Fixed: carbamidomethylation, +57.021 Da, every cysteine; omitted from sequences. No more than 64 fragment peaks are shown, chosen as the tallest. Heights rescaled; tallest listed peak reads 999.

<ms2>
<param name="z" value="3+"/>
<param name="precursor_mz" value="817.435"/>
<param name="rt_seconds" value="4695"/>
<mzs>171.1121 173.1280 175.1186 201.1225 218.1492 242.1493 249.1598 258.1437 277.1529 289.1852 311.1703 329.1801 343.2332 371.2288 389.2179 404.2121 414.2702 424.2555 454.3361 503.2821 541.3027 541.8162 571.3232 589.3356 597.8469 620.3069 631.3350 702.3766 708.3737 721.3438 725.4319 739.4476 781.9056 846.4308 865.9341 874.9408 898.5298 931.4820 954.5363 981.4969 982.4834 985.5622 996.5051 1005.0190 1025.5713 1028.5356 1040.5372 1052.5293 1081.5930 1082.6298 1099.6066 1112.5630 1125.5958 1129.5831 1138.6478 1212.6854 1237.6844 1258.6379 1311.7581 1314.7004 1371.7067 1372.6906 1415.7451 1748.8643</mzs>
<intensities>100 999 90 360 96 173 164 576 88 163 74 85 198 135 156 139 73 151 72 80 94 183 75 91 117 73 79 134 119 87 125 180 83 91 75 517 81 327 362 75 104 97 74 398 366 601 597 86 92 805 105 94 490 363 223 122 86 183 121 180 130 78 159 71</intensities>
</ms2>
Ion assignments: y2 +AK = 218.1492, y3 +A = 289.1852, y4 +D = 404.2121, y5 +V = 503.2821, y6 +Q = 631.3350, y7 +A = 702.3766, y9 +TQ = 931.4820, y10 +P = 1028.5356, y11 +T = 1129.5831, y13 +GK = 1314.7004, y14 +T = 1415.7451, y14^2+ = 708.3737, y15^2+ +F = 781.9056, y16^2+ +E = 846.4308, y17 +G = 1748.8643, y17^2+ = 874.9408, y19^2+ +FI = 1005.0190, y20^2+ +A = 1040.5372, y22^2+ +GI = 1125.5958, b2 +SI = 201.1225, b3 +G = 258.1437, b4 +I = 371.2288, b6 +AF = 589.3356, y11-NH3 = 1112.5630, y17-H2O^2+ = 865.9341, y19-NH3^2+ = 996.5051, b5-H2O = 424.2555, b6-H2O = 571.3232, a2 = 173.1280, a4 = 343.2332, internal IG = 171.1121, internal GIA = 242.1493, internal GIAF = 389.2179
Sequence: SIGIAFIGEFTGKTPTQAQVDAAK
Estimated probability: 99%
Elemental formula: C110H176N28O35; Protein: Peptidoglycan-recognition protein (100117452, A0A7M6UDC7); Position in protein: 127-150

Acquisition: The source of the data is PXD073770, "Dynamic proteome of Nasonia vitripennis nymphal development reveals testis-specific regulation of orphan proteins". Sample origin: Nasonia vitripennis. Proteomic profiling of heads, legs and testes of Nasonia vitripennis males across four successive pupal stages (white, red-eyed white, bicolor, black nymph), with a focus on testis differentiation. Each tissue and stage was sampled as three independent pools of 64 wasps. The proteins were cleaved with trypsin. Recorded on Q Exactive HF.